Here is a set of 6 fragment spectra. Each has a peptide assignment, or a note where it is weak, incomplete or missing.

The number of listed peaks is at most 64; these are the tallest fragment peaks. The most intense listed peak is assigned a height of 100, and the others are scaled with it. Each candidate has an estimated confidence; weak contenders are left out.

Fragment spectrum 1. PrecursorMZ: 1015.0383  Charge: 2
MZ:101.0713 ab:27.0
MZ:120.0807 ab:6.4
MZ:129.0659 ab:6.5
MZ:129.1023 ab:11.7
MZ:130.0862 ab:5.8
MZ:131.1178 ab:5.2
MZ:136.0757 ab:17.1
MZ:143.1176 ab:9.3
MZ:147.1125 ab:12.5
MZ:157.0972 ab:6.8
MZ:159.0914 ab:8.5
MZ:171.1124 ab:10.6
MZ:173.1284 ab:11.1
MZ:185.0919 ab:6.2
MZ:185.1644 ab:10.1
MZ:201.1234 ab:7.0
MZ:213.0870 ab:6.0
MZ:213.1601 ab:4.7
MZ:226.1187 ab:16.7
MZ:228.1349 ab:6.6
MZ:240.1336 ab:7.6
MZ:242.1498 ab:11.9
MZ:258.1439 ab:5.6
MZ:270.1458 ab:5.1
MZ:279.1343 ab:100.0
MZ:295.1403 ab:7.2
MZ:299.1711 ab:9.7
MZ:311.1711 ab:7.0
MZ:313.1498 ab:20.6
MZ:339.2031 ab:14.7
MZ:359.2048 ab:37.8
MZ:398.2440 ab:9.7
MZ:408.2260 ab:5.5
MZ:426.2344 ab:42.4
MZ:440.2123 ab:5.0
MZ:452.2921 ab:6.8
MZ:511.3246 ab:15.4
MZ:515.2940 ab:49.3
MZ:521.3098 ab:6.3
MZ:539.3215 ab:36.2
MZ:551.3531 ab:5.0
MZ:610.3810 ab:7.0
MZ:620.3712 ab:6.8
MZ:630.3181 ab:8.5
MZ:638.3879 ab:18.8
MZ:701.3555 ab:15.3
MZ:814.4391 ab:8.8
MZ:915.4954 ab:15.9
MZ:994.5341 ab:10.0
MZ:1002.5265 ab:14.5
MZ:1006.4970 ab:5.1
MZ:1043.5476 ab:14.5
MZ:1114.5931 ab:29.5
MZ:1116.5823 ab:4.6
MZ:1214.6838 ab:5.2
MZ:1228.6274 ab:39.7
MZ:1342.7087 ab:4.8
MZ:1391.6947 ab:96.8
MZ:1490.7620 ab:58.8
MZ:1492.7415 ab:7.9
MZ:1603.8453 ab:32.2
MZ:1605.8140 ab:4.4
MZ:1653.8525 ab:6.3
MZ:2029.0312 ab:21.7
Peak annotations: no ion series assigned
Best match: no confident match

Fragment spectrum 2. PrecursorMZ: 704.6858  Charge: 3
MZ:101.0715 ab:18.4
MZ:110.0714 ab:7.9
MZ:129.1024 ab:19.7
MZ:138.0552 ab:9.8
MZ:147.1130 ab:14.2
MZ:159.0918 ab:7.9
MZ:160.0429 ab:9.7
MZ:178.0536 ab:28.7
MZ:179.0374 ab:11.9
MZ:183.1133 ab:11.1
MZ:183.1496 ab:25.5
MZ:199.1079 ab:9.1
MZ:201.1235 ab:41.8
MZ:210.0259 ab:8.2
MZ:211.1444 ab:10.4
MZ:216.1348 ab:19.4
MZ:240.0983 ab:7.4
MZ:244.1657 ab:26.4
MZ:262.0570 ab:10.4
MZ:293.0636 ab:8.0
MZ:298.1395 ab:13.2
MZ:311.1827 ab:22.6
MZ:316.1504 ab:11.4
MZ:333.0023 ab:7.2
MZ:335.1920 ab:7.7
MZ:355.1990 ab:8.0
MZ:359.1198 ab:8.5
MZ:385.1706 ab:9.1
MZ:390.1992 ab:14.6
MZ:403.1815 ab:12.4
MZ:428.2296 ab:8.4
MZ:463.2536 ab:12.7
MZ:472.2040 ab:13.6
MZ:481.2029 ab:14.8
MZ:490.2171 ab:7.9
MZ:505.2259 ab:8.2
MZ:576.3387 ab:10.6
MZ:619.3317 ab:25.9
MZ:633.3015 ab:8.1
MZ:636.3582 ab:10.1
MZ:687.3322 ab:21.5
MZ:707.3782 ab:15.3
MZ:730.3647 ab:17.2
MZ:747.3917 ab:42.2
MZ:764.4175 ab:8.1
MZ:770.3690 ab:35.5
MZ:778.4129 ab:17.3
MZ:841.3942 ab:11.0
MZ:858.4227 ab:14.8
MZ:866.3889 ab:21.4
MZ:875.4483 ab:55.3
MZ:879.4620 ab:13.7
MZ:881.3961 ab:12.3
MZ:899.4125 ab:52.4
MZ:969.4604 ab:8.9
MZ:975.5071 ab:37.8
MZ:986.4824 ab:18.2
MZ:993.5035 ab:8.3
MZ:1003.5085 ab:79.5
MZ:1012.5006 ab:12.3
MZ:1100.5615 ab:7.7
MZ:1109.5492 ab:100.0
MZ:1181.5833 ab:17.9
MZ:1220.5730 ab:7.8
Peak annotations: 147.1130 y1 +K | 244.1657 y2 +P | 355.1990 y3 +E[-18.0106] | 770.3690 y8 | 899.4125 y9 +E | 1012.5006 y10 +I | 1109.5492 y11 +P | 311.1827 b3 +GPR | 619.3317 b6 +PPN | 747.3917 b7 +Q | 875.4483 b8 +Q | 1003.5085 b9 +Q | 1100.5615 b10 +P | 129.1024 y1-H2O | 881.3961 y9-H2O | 1220.5730 y12-NH3 | 730.3647 b7-NH3 | 858.4227 b8-NH3 | 986.4824 b9-NH3 | 975.5071 a9 | 183.1496 internal-PI-CO | 211.1444 internal-PI | 101.0715 Imm-Q
Best match: GPRPPNQQQPIEGSDGVE[-18.0106]PK
Reliability: 35%
Not ruled out: GPRPPNQQQPIEGSD[-18.0106]GVEPK (prob. 30%); GPRPPNQQQPIEGS[-18.0106]DGVEPK (prob. 20%)

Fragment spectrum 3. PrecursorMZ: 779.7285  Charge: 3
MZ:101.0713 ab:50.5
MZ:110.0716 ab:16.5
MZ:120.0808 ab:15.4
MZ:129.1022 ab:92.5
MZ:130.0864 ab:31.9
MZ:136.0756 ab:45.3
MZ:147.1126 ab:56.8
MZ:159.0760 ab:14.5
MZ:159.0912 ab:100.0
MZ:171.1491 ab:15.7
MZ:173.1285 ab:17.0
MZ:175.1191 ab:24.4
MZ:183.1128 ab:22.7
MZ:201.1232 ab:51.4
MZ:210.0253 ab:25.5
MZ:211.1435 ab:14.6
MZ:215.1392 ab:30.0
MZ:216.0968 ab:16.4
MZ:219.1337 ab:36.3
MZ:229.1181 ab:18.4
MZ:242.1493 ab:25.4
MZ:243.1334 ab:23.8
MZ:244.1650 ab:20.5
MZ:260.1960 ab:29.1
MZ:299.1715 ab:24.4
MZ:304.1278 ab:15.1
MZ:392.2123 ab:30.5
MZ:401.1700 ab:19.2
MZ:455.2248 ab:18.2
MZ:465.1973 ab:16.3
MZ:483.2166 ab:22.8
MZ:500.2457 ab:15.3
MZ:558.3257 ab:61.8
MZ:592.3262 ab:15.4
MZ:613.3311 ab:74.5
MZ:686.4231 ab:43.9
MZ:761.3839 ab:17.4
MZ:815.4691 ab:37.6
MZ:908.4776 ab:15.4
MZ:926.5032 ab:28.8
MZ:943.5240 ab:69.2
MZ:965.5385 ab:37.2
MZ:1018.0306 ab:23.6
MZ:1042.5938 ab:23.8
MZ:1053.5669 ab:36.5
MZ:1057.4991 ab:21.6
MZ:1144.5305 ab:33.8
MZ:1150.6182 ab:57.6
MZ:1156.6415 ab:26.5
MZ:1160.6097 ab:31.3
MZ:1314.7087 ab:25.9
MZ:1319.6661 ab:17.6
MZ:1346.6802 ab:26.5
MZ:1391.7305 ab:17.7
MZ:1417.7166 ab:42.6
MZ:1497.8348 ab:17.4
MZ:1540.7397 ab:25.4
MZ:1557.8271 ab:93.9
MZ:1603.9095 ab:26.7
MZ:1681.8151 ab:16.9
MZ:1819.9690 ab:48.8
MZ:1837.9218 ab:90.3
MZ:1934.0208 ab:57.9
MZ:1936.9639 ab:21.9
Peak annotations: 147.1126 y1 +K | 244.1650 y2 +P | 613.3311 y6 | 1160.6097 y10 | 1346.6802 y11 +W | 1417.7166 y12 +A | 1837.9218 y16 | 159.0760 b2 +AS | 500.2457 b5 +QNV | 129.1022 y1-H2O | 130.0864 y1-NH3 | 483.2166 b5-NH3 | 101.0713 Imm-Q | 136.0756 Imm-Y | 159.0912 Imm-W
Best match: ASQNVGTYVAWYQQKPGQSPK
Reliability: 40%
Not ruled out: none of these (prob. 60%)

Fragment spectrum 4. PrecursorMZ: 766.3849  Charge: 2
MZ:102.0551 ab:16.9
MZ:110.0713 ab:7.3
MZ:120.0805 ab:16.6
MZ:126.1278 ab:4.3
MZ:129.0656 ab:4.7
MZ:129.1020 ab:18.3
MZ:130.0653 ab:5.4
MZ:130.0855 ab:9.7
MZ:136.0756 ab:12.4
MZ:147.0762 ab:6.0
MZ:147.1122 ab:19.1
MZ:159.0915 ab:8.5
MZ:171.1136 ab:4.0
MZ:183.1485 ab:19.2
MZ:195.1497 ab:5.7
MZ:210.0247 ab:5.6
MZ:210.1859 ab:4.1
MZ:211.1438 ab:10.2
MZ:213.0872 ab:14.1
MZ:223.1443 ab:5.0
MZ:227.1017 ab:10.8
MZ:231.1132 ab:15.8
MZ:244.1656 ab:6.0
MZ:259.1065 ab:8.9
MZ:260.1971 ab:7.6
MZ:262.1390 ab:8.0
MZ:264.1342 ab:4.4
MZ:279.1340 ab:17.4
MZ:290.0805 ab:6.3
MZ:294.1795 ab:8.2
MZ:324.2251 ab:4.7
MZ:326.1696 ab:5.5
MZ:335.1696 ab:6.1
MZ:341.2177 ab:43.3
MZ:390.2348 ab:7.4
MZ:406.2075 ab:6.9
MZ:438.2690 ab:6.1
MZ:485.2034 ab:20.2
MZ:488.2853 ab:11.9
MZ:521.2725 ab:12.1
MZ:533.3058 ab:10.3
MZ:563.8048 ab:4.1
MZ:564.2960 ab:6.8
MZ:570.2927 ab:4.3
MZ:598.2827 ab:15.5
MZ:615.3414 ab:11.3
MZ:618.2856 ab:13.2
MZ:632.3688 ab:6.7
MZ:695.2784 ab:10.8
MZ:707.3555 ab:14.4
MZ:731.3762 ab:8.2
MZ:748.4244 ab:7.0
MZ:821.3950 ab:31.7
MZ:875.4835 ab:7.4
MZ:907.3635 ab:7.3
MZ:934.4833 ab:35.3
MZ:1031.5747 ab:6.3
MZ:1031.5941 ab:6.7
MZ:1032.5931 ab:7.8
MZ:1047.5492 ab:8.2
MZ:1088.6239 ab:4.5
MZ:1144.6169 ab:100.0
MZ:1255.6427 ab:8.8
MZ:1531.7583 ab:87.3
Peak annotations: 147.1122 y1 +K | 262.1390 y2 +D | 390.2348 y3 +K | 521.2725 y4 +M | 707.3555 y5 +W | 821.3950 y6 +N | 934.4833 y7 +L | 1047.5492 y8 +L | 1144.6169 y9 +P | 1255.6427 y10 +E[-18.0106] | 485.2034 b4 | 598.2827 b5 +L | 129.1020 y1-H2O | 130.0855 y1-NH3 | 563.8048 y9-H2O^2 | 564.2960 y9-NH3^2 | 259.1065 b2-H2O | 102.0551 a1 | 570.2927 a5 | 1531.7583 p | 183.1485 internal-PL-CO | 211.1438 internal-PL | 324.2251 internal-PLL | 341.2177 internal-LLN | 438.2690 internal-PLLN | 120.0805 Imm-F | 159.0915 Imm-W
Best match: EFE[-18.0106]PLLNWMKDK
Reliability: 45%
Not ruled out: E[-18.0106]FEPLLNWMKDK (prob. 40%)

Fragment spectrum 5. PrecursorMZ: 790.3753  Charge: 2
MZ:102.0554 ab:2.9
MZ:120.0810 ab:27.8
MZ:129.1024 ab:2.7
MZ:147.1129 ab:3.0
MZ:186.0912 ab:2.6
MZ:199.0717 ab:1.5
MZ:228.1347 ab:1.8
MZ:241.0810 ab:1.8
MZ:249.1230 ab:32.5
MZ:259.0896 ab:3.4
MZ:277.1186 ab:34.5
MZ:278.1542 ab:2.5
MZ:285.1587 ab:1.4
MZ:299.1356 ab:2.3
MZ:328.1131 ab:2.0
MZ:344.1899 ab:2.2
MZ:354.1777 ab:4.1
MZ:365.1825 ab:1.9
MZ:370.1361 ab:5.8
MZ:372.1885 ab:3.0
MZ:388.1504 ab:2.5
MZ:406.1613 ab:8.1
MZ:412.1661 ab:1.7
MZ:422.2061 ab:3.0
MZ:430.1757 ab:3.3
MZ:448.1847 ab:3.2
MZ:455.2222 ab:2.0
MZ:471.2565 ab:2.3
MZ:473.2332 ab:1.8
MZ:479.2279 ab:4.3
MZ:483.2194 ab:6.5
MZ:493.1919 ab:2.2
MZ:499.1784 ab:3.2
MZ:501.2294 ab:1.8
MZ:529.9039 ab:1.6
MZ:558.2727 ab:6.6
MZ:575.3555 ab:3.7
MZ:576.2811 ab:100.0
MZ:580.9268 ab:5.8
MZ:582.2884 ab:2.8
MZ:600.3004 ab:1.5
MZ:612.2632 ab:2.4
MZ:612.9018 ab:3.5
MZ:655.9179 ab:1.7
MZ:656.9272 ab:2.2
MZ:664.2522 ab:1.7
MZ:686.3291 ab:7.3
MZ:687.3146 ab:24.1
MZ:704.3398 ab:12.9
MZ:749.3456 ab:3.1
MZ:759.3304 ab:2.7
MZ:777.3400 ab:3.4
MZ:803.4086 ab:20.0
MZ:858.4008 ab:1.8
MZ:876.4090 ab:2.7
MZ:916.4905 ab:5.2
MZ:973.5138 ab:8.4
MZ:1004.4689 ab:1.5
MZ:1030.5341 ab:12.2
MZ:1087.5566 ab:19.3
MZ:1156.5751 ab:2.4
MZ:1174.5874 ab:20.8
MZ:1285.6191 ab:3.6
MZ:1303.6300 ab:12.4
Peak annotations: 147.1129 y1 +K | 278.1542 y2 +M | 365.1825 y3 +S | 422.2061 y4 +G | 479.2279 y5 +G | 576.2811 y6 +P | 704.3398 y7 +Q | 803.4086 y8 +V | 777.3400 b8 | 876.4090 b9 +V | 1004.4689 b10 +Q | 129.1024 y1-H2O | 558.2727 y6-H2O | 686.3291 y7-H2O | 687.3146 y7-NH3 | 612.2632 b7-H2O | 759.3304 b8-H2O | 858.4008 b9-H2O | 749.3456 a8 | 228.1347 internal-VQ | 299.1356 internal-PGGS | 430.1757 internal-PGGSM | 102.0554 Imm-E | 120.0810 Imm-F
Best match: LEESGGGFVQPGGSMK
Reliability: 75%
Not ruled out: none of these (prob. 25%)

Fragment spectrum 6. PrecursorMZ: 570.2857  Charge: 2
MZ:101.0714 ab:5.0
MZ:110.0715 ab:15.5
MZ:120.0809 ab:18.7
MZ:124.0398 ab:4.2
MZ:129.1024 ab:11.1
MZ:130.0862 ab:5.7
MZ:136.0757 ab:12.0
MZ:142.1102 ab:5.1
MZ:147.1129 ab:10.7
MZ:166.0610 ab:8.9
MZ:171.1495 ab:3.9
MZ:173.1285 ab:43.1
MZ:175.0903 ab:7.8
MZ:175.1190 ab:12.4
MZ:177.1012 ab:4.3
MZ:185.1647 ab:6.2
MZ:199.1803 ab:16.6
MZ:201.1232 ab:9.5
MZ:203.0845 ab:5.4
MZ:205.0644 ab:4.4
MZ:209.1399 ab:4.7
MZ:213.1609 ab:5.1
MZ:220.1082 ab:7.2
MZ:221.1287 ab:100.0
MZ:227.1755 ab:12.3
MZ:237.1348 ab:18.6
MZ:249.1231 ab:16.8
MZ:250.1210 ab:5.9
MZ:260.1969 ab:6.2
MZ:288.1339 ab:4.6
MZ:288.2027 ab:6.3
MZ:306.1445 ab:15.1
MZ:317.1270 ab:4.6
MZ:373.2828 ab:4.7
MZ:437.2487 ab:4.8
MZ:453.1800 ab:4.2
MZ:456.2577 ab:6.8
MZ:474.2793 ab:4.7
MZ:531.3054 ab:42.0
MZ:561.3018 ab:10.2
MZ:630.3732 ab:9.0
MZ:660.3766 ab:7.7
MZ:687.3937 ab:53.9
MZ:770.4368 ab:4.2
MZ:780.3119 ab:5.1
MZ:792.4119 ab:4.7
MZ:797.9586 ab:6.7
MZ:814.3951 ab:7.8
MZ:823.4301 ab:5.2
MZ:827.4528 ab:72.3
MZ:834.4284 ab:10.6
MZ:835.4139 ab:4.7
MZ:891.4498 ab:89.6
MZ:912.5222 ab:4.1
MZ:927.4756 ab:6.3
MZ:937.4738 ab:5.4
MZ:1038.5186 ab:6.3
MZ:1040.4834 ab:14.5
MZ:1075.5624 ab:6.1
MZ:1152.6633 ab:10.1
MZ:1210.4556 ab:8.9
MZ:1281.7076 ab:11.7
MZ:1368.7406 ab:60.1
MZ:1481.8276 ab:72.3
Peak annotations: 175.1190 y1 +R | 288.2027 y2 +I | 474.2793 y3 +W | 531.3054 y4 +G | 630.3732 y5 +V | 687.3937 y6 +G | 834.4284 y7 +M[+15.9949] | 891.4498 y8 +G | 1038.5186 y9 +F | 249.1231 b2 +TF | 306.1445 b3 +G | 453.1800 b4 +M[+15.9949] | 827.4528 y8-CH4SO | 288.1339 b3-H2O | 221.1287 a2 | 205.0644 internal-GM[+15.9949] | 456.2577 internal-VGWI | 120.0809 Imm-F
Best match: TFGM[+15.9949]GVGWIR
Reliability: 99%
Error: -2.2 ppm; Bond coverage: 9 of 9; Cleavage: one end was not made by the enzyme

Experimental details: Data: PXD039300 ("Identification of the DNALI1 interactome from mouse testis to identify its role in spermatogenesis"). Derived from Mus musculus. Digestion enzyme: trypsin. Processing: isotope clusters collapsed and converted to charge 1; other peaks left as measured.